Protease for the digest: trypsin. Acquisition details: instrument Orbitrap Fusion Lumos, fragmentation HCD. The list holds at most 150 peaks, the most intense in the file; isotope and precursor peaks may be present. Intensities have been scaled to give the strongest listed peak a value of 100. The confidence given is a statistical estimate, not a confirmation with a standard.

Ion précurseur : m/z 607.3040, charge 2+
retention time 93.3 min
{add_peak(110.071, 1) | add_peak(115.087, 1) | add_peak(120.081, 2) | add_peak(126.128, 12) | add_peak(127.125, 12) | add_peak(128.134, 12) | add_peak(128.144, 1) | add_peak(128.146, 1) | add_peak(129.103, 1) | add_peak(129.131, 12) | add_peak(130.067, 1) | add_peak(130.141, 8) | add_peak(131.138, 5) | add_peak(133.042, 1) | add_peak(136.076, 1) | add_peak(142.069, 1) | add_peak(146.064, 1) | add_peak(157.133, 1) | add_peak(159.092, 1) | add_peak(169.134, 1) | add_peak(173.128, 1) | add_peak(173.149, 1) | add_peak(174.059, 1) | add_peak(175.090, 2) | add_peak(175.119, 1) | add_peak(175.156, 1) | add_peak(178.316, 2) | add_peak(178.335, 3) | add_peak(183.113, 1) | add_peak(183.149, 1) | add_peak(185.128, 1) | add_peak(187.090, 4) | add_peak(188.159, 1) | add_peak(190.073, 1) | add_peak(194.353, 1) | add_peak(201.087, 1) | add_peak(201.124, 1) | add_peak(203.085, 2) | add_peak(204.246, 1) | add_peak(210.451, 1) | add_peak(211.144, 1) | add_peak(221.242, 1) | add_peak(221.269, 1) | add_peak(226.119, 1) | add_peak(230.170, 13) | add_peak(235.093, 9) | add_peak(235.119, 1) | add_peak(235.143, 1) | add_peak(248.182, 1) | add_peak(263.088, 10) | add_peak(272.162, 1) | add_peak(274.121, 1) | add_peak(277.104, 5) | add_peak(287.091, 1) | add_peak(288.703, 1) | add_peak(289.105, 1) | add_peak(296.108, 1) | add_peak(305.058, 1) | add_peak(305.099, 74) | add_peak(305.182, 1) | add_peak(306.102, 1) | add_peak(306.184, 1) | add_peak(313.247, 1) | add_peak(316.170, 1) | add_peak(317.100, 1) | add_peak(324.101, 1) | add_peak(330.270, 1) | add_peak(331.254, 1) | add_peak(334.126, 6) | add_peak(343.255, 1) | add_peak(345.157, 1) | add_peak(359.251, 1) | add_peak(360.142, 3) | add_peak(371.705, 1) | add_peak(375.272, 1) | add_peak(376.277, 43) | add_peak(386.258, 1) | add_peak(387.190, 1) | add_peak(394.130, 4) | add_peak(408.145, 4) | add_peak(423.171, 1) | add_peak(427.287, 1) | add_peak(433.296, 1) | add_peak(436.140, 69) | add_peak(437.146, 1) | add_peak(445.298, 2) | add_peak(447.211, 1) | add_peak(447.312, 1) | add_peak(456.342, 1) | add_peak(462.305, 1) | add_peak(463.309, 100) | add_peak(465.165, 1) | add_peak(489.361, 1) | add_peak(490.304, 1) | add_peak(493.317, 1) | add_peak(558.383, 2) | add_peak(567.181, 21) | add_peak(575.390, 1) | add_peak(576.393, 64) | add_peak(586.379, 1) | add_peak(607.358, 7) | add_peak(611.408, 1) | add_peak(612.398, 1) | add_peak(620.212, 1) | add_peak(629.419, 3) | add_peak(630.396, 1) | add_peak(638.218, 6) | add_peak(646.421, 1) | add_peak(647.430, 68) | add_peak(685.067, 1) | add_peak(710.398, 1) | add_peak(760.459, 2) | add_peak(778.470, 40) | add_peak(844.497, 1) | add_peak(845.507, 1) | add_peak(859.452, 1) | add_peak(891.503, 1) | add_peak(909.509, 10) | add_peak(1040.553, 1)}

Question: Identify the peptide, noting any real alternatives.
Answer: (ac)-MMMMALSK(tmt) - 0.99

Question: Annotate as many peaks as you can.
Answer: [(463.309, "y2"), (305.099, "b2"), (436.140, "b3"), (647.430, "y4"), (576.393, "y3"), (376.277, "y1"), (778.470, "y5"), (567.181, "b4"), (230.170, "intact tag"), (128.134, "reporter ion"), (129.131, "reporter ion"), (127.125, "reporter ion"), (126.128, "reporter ion"), (263.088, "int(MM)"), (909.509, "y6"), (235.093, "int(MM-28)"), (130.141, "reporter ion"), (334.126, "int(MMA)"), (638.218, "b5"), (277.104, "a2"), (131.138, "reporter ion"), (394.130, "int(MMM)"), (408.145, "a3"), (629.419, "y4-18"), (558.383, "y3-18"), (445.298, "y2-18"), (760.459, "y5-18"), (203.085, "int(MA)"), (175.090, "int(MA-28)"), (465.165, "int(MMMA)"), (1040.553, "y7"), (316.170, "int(MAL)"), (174.059, "b1"), (891.503, "y6-18"), (146.064, "a1"), (157.133, "int(AL-28)"), (359.251, "y1-17"), (201.124, "int(LS)"), (185.128, "int(AL)"), (272.162, "int(ALS)"), (306.102, "b2 isotope"), (447.211, "int(MMAL)"), (620.212, "b5-18"), (437.146, "b3 isotope"), (183.113, "int(LS-18)"), (173.128, "int(LS-28)"), (287.091, "b2-18")]

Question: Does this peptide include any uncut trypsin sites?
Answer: None present.